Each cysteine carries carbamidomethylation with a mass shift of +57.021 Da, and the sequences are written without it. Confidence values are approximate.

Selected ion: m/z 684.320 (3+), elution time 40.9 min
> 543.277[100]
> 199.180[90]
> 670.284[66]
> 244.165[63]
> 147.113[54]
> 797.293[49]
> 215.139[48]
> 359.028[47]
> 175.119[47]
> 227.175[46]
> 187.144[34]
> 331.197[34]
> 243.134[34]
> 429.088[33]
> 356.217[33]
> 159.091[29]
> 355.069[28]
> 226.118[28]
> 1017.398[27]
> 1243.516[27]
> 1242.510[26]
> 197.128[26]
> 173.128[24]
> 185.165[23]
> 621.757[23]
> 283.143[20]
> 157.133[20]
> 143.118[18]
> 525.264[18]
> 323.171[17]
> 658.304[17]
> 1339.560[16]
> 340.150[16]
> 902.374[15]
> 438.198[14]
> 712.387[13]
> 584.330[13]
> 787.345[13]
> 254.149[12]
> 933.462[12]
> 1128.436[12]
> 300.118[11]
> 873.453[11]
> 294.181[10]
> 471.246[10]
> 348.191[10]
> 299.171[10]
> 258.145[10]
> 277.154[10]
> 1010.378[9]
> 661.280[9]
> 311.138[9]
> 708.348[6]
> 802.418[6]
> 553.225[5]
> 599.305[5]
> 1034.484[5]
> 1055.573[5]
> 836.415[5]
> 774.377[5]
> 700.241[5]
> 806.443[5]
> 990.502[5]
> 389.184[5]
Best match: LLELDQPPQDDEDPDSPK
Assignment confidence: 99%
Other contenders: n/a
Elemental formula: C87H135N21O36 | Calculated monoisotopic mass: 2049.9379 Da | Share of listed intensity explained: 61% | Bonds covered: 13 of 17
Identified fragments: 147.113 y1; 244.165 y2; 331.197 y3; 543.277 y5; 658.304 y6; 787.345 y7; 902.374 y8; 1017.398 y9; 1242.510 y11; 621.757 y11^2+; 1339.560 y12; 670.284 y12^2+; 227.175 b2; 356.217 b3; 584.330 b5; 712.387 b6; 525.264 y5-H2O; 1128.436 y10-NH3; 661.280 y12-H2O^2+; 199.180 a2; 215.139 int(LE-CO); 226.118 int(QP); 243.134 int(LE); 300.118 int(PDS); 323.171 int(QPP); 438.198 int(DQPP); 471.246 int(LELD); 553.225 int(PPQDD); 700.241 int(PQDDED); 1243.516 y11 M+1

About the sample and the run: Taxonomy: Bos taurus. Conditions of this sample: material: rumen fluid; extract: SDS lysate, in-gel tryptic digest. Protein digestion was performed with trypsin. MS/MS acquired on Q Exactive HF.